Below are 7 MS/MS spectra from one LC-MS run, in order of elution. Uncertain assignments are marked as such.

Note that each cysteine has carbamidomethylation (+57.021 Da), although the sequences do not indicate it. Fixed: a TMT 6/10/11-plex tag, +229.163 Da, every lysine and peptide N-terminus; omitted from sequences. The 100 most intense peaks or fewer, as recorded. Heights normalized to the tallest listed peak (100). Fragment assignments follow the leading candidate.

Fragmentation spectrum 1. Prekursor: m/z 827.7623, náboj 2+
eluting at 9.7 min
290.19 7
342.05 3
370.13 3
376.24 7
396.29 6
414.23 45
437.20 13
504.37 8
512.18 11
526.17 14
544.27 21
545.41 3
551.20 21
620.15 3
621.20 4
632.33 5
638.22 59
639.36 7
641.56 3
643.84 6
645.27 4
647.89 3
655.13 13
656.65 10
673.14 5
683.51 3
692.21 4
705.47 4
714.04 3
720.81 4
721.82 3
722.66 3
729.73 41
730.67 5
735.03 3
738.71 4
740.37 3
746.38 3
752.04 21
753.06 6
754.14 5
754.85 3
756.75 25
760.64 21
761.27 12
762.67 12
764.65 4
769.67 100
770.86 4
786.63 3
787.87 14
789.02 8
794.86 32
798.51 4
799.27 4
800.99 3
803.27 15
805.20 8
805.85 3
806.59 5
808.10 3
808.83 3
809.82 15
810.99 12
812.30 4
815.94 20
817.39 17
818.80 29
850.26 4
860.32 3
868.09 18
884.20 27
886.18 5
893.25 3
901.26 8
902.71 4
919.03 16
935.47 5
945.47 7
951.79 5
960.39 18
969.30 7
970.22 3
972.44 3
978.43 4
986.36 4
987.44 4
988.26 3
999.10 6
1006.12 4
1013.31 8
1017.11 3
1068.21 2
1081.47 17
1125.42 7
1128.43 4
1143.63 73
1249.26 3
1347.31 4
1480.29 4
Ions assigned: nothing assigned
Call: unassigned

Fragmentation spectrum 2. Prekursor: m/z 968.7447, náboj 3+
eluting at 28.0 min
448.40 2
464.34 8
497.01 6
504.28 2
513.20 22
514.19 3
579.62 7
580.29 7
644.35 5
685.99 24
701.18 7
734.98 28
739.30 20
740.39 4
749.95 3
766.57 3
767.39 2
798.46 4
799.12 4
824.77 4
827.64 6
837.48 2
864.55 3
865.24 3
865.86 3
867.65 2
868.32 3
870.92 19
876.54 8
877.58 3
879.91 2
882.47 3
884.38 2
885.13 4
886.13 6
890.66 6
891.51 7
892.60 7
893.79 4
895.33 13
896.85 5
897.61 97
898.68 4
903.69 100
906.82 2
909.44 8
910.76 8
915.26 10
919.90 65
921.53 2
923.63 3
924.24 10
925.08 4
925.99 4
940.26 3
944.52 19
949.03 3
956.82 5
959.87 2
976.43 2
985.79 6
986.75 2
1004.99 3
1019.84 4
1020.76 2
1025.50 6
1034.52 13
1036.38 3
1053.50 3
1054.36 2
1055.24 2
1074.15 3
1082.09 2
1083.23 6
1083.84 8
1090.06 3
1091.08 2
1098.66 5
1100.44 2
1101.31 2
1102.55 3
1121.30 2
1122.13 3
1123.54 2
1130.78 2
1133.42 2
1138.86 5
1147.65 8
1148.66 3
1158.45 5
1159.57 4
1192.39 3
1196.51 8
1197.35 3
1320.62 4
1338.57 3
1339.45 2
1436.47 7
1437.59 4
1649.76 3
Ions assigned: [(513.20, "y5+"), (739.30, "y7+"), (868.32, "y8+"), (1436.47, "y14+"), (824.77, "y16++"), (1102.55, "y21++"), (644.35, "b3+"), (701.18, "b4+"), (798.46, "b5+"), (895.33, "b6+"), (734.98, "b11++"), (1036.38, "y10-H2O+"), (1123.54, "y11-H3PO4+"), (1338.57, "y14-H3PO4+"), (1158.45, "b9-H3PO4+"), (685.99, "b11-H3PO4++"), (749.95, "b13-H3PO4++"), (1034.52, "b18-H3PO4++"), (1147.65, "b20-H3PO4++"), (514.19, "y5+ iso1"), (740.39, "y7+ iso1"), (1159.57, "b9-H3PO4+ iso1"), (1339.45, "y14-H3PO4+ iso1"), (1437.59, "y14+ iso1")]
Call: REEGPPPPS[Phospho]PDGASS[Phospho]DAEPEPPSGR
Match probability: 0.55
Next best: REEGPPPPS[Phospho]PDGAS[Phospho]SDAEPEPPSGR (prob. 0.45)
The peaks do not settle the modification site.

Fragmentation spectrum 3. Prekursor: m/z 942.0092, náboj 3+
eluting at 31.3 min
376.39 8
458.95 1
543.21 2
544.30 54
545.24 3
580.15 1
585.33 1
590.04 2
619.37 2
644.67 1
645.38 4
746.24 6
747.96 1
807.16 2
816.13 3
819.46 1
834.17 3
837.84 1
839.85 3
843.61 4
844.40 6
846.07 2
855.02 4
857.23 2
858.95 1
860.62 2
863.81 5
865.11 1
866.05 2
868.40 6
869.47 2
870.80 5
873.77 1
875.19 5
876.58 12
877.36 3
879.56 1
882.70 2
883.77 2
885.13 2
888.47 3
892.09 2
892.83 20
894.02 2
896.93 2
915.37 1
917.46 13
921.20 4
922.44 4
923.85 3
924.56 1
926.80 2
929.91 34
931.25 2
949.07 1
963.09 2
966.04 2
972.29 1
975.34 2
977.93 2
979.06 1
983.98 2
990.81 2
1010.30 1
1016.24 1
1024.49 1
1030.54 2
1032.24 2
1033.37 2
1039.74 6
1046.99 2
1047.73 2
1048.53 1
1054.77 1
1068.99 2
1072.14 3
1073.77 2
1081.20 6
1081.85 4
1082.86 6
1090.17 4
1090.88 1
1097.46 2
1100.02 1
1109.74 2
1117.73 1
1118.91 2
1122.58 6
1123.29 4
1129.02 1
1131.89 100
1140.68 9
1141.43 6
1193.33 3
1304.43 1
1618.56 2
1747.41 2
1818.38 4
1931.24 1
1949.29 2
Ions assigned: nothing assigned
Call: unknown

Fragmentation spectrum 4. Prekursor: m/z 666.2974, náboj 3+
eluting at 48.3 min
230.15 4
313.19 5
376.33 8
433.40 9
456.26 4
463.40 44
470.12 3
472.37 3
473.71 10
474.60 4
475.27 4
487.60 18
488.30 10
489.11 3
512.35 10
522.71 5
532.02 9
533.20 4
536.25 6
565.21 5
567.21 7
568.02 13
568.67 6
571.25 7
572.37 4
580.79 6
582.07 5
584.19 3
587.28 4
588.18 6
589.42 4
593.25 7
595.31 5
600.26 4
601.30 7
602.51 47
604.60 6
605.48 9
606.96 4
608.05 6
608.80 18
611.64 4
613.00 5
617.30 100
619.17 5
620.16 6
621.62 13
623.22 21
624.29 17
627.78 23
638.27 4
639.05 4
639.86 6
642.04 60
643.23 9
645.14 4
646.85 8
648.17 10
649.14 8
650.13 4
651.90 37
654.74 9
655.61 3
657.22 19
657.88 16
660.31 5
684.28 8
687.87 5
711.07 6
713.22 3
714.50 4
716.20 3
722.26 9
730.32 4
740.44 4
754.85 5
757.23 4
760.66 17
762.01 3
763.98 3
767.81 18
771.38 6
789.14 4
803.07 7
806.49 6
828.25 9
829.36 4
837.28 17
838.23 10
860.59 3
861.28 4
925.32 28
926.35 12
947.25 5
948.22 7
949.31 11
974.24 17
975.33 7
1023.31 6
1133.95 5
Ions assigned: [(1023.31, "y9+"), (512.35, "y9++"), (580.79, "y10++"), (687.87, "y12++"), (623.22, "b3+"), (837.28, "b5+"), (974.24, "b6+"), (487.60, "b6++"), (456.26, "y4-H3PO4+"), (571.25, "y5-H3PO4+"), (771.38, "y7-H3PO4+"), (925.32, "y9-H3PO4+"), (532.02, "y10-H3PO4++"), (595.31, "a3+"), (463.40, "y9-H3PO4++ or y8++"), (722.26, "b4+ or b11++"), (838.23, "b5+ iso1"), (975.33, "b6+ iso1")]
Call: DYDVDHPGEADS[Phospho]VLR
Match probability: 0.95
Formula: C79[13C]4H127N21[15N]O33P
Monoisotopic mass: 1995.8778 Da

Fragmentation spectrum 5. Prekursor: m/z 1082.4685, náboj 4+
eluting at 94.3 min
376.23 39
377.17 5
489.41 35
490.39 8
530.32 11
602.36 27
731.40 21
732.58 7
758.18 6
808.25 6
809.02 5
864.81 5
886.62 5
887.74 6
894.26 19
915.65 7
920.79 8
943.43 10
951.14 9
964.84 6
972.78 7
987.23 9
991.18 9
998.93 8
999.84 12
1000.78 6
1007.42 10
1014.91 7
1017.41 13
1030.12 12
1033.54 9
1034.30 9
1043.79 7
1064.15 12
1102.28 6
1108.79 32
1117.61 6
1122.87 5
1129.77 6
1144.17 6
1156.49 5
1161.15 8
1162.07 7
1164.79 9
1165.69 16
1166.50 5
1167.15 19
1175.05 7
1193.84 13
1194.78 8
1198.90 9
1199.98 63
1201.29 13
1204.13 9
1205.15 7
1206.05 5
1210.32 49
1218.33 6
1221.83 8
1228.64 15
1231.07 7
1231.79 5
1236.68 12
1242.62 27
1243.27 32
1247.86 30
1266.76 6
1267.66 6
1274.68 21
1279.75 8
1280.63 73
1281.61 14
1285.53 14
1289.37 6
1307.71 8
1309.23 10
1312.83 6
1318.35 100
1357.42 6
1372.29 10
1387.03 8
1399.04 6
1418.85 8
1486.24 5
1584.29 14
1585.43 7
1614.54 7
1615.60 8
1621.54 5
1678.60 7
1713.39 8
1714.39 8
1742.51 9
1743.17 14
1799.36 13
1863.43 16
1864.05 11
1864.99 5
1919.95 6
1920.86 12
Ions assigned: nothing assigned
Call: unassigned

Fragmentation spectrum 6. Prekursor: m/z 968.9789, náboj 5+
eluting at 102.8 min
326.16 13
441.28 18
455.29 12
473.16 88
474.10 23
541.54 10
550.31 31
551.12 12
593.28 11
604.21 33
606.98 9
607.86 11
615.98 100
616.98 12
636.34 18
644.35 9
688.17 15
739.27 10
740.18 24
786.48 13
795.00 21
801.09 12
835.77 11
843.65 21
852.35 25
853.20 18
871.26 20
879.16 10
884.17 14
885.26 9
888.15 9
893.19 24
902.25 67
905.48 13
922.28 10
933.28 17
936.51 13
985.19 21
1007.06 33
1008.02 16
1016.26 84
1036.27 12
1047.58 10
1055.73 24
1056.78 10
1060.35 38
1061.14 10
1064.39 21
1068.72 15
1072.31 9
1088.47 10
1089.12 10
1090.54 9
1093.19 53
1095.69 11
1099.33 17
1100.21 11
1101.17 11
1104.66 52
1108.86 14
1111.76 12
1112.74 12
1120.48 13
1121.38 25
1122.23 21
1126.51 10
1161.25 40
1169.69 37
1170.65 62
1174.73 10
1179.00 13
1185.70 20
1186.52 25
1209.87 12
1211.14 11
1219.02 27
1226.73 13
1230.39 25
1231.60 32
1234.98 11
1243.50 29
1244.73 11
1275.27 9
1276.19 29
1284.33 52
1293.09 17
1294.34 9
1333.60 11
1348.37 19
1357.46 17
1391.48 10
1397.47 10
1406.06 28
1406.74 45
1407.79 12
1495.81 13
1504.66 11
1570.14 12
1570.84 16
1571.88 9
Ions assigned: [(473.16, "y4+"), (604.21, "y5+"), (1090.54, "y7+"), (1007.06, "y14++"), (1243.50, "y19++"), (1293.09, "y20++"), (593.28, "b3+"), (740.18, "b4+"), (871.26, "b5+"), (1099.33, "b7+"), (550.31, "b7++"), (1230.39, "b8+"), (615.98, "b8++"), (1504.66, "y11-H3PO4+"), (1169.69, "b19-H2O++"), (1357.46, "y21++ or b23++"), (1406.06, "y22++ or b24-H2O++"), (474.10, "y4+ iso1"), (1100.21, "b7+ iso1")]
Call: FSEM[Oxidation]MNNMGGDEDVDLPEVDGADDDS[Phospho]QDS[Phospho]DDEKMPDLE
Match probability: 0.85
Next best: FSEMM[Oxidation]NNMGGDEDVDLPEVDGADDDS[Phospho]QDS[Phospho]DDEKMPDLE (prob. 0.15)
The peaks do not settle the modification site.
Formula: C183[13C]8H294N44[15N]2O88P2S4
Monoisotopic mass: 4839.8512 Da

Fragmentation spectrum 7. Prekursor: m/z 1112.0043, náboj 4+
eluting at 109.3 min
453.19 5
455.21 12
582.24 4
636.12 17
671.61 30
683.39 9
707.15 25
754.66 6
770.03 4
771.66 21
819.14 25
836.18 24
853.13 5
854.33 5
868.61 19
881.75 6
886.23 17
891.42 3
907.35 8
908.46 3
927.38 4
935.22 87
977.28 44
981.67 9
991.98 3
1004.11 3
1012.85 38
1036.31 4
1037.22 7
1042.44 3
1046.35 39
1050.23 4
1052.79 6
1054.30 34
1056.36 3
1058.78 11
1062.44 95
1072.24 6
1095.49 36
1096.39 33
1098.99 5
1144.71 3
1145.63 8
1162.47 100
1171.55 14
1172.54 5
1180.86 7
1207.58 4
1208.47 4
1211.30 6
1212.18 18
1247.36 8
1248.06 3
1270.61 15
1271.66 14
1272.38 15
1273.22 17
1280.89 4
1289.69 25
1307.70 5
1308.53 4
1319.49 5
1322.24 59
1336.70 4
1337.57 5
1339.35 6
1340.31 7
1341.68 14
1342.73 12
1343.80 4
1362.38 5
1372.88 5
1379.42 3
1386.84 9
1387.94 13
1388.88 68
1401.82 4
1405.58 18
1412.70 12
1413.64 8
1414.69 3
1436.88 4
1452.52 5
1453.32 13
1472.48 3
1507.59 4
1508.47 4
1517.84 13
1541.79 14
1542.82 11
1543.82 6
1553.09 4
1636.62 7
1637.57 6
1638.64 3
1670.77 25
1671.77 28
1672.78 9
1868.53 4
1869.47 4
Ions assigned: [(935.22, "y16++"), (1247.36, "y22++"), (1387.94, "y25++"), (1452.52, "y26++"), (683.39, "b5+"), (1042.44, "b8+"), (1171.55, "b9+"), (1270.61, "b10+"), (636.12, "b10++"), (1341.68, "b11+"), (671.61, "b11++"), (1412.70, "b12+"), (707.15, "b12++"), (1541.79, "b13+"), (771.66, "b13++"), (1670.77, "b14+"), (836.18, "b14++"), (977.28, "b17++"), (1012.85, "b18++"), (1062.44, "b19++"), (886.23, "y16-H3PO4++ or y15++"), (1172.54, "b9+ iso1"), (1271.66, "b10+ iso1"), (1342.73, "b11+ iso1"), (1413.64, "b12+ iso1"), (1542.82, "b13+ iso1"), (1671.77, "b14+ iso1")]
Call: LGLGIDEDEVAAEEPNAAVPDEIPPLEGDEDAS[Phospho]RMEEVD
Match probability: 0.90
Formula: C181[13C]4H292N44[15N]O77PS
Monoisotopic mass: 4443.9880 Da

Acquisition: The sample originates from Homo sapiens. Nuclear/cytosolic fractionation; LysC/trypsin digestion, TMT labelling and pooling, Fe-NTA phosphopeptide enrichment, high-pH reversed-phase fractionation (6 fractions); nanoLC on Accucore150 C18, Orbitrap Fusion Lumos, SPS-MS3 TMT. Recorded for this sample: strain: HEK293T; material: cells; extract: phosphopeptide enrichment (Fe-NTA); fraction: 2. The protein sample was treated with trypsin for digestion. How were the spectra acquired? On Orbitrap Fusion Lumos, using CID. Expect fragment mass errors of up to 0.5 m/z.